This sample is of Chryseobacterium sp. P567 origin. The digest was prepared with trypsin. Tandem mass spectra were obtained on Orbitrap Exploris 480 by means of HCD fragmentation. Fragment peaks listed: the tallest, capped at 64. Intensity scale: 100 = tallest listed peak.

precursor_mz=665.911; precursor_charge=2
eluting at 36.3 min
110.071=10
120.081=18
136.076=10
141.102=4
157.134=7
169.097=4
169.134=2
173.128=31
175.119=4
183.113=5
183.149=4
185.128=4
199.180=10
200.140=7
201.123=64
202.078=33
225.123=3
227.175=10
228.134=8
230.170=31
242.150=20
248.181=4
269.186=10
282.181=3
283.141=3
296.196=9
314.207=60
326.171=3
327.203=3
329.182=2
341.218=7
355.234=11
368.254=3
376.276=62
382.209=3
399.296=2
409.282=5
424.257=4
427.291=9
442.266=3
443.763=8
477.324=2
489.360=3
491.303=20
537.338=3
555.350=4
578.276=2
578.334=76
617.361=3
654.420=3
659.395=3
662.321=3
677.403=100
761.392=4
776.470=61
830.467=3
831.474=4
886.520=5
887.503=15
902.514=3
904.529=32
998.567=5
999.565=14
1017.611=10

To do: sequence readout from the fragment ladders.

The precursor has m/z 665.911 and charge 2+, which gives a neutral mass of 1329.807 Da.

Stepping through the y ions from the C-terminus, beginning from water plus a proton (19.018):
y1 376.276: +357.258 = K(+229.16)
y2 491.303: +115.027 = D
y3 578.334: +87.031 = S
y4 677.403: +99.069 = V
y5 776.470: +99.067 = V
y6 904.529: +128.059 = Q
y7 1017.611: +113.082 = L/I
Mass difference, last y ion to MH+: 313.20 = unidentified residues

The b-ion series, read from the N-terminus, with a start of 1.007 (one proton):
b2 201.123: +200.116 = a gap that fits L/I + S, or T + V (order open)
b3 314.207: +113.084 = L/I
b4 427.291: +113.084 = L/I
b5 555.350: +128.059 = Q
b6 654.420: +99.070 = V

From these steps alone: [200.116]LLQVVSDK(tmt). Leu and Ile weigh the same, so both are written L.

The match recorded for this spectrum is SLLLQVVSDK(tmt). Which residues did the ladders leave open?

200.116: SL, 200.116 by calculation
Peptide mass: 1329.807 Da (calculated).

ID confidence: very high, 99%
Matched peaks: 677.40 y4+ | 578.33 y3+ | 201.12 b2+ | 376.28 y1+ | 776.47 y5+ | 314.21 b3+ | 904.53 y6+ | 230.17 tag ion | 173.13 a2+ | 242.15 internal LQ | 491.30 y2+ | 887.50 y6-NH3+ | 355.23 internal LLQ | 1017.61 y7+ | 199.18 internal LL-CO | 227.18 internal LL | 296.20 b3-H2O+ | 427.29 b4+ | 228.13 internal QV | 443.76 y6-H2O++ | 341.22 internal LQV | 200.14 internal QV-CO | 886.52 y6-H2O+ | 409.28 b4-H2O+ | 183.11 b2-H2O+ | 555.35 b5+ | 537.34 b5-H2O+ | 654.42 b6+ | 659.40 y4-H2O+ | 327.20 internal QVV | 399.30 a4+